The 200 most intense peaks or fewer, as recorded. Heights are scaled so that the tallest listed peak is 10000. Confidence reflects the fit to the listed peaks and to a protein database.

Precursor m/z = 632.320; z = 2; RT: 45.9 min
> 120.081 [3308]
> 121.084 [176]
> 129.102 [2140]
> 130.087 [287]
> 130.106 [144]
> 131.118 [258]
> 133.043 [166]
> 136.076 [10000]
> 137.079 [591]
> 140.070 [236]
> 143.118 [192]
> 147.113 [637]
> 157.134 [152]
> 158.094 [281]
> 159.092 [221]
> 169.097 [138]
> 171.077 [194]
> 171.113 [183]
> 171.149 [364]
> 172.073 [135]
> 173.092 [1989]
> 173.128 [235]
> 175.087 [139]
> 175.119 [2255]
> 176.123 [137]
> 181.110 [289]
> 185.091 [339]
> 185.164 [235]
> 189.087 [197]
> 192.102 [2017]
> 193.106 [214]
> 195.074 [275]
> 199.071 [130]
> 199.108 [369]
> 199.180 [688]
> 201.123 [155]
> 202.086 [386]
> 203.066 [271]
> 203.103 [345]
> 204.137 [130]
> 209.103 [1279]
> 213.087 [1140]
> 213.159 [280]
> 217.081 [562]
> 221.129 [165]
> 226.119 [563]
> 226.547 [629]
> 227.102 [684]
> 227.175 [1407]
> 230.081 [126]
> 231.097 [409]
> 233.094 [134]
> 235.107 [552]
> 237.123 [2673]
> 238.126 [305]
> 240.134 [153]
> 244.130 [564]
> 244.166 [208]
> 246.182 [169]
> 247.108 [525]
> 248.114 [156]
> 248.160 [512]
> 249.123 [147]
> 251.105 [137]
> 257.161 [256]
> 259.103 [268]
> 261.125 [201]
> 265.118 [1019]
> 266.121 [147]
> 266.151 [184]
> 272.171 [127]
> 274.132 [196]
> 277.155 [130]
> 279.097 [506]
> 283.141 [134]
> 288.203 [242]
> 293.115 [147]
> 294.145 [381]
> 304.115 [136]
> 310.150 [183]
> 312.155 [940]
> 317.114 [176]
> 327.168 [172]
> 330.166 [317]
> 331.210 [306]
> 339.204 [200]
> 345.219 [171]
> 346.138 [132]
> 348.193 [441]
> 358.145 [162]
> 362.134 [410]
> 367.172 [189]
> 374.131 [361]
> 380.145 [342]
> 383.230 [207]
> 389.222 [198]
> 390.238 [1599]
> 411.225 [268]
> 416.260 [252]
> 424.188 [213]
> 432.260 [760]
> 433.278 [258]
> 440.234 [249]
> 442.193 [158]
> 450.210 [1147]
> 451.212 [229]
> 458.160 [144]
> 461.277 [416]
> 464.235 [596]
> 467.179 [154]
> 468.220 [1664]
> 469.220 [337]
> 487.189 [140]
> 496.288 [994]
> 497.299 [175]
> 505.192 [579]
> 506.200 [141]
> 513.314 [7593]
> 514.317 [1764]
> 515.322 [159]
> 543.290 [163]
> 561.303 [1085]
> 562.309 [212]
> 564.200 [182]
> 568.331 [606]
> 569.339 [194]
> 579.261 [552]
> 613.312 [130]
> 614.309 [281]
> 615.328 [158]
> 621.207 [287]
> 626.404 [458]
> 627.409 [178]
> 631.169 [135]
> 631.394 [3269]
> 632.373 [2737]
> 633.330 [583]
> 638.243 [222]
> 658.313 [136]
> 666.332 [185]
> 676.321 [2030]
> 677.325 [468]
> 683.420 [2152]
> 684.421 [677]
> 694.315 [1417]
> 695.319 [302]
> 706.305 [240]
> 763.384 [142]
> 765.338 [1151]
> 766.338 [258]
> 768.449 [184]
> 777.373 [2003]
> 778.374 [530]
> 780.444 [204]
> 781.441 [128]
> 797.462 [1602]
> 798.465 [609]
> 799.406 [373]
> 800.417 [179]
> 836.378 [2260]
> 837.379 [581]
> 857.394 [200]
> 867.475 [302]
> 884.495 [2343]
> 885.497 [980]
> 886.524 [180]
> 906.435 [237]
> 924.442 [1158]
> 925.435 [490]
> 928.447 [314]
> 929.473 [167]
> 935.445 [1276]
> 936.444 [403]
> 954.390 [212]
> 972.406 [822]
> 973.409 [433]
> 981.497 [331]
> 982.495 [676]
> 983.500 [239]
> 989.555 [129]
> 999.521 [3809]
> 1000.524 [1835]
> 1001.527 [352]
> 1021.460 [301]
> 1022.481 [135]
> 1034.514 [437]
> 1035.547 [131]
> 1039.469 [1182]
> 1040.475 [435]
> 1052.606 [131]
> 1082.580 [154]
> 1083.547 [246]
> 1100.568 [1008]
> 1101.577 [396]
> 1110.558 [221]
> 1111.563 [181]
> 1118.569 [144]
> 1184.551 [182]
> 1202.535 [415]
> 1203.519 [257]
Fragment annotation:
- 136.076: imm(Y)
- 137.079: imm(Y) 13C
- 143.118: internal GI-CO
- 158.094: y1-NH3
- 171.113: internal GI
- 172.073: internal NG
- 175.119: y1
- 176.123: y1 13C
- 189.087: internal TD-CO
- 199.071: internal TD-H2O
- 203.066: internal DS
- 217.081: internal TD
- 226.119: internal PQ
- 237.123: a2
- 238.126: a2 13C
- 247.108: b2-H2O
- 248.114: b2-H2O 13C
- 259.103: internal SNG
- 265.118: b2
- 266.121: b2 13C
- 288.203: y2
- 304.115: internal TDS
- 339.204: internal IPQ
- 362.134: b3-H2O
- 374.131: internal DSNG
- 380.145: b3
- 416.260: y3
- 467.179: b4
- 496.288: y4-NH3
- 513.314: y4
- 514.317: y4 13C
- 515.322: y4 13C2
- 626.404: y5
- 627.409: y5 13C
- 638.243: b6
- 683.420: y6
- 684.421: y6 13C
- 780.444: y7-NH3
- 781.441: y7-NH3 13C
- 797.462: y7
- 798.465: y7 13C
- 867.475: y8-NH3
- 884.495: y8
- 885.497: y8 13C
- 982.495: y9-NH3
- 983.500: y9-NH3 13C
- 999.521: y9
- 1000.524: y9 13C
- 1001.527: y9 13C2
- 1083.547: y10-NH3
- 1100.568: y10
- 1101.577: y10 13C
Top hit: YTDSNGIPQLR (firm, 99%)
Modified residues: none | Chemical formula: C54H86N16O19 | Calculated mass: 1262.6255 Da | Bonds covered: 10 of 10 | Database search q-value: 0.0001 | Species: Fervidobacterium pennivorans | Neutral mass: 1262.625 Da | Order not fixed by the main ion series: none
Further peaks fit a co-eluting peptide: HATGTPEYDFTDETGVR/3 at m/z 632.62, with b2 209.103, b3 310.150, y3 331.210, b4 367.172, y4 432.260, b5 468.220, y5 561.303, y6 676.321, b7 694.315, y7 777.373, y8 924.442, b9 972.406, y9 1039.469, y10 1202.535

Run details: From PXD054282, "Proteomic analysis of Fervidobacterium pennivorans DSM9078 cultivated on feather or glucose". Sampled organism(s): Fervidobacterium pennivorans DSM 9078. Sample conditions: strain: DSM 9078; genome: CP003260. Proteins were cut into peptides with trypsin. Note that the instrument was Orbitrap Exploris 480.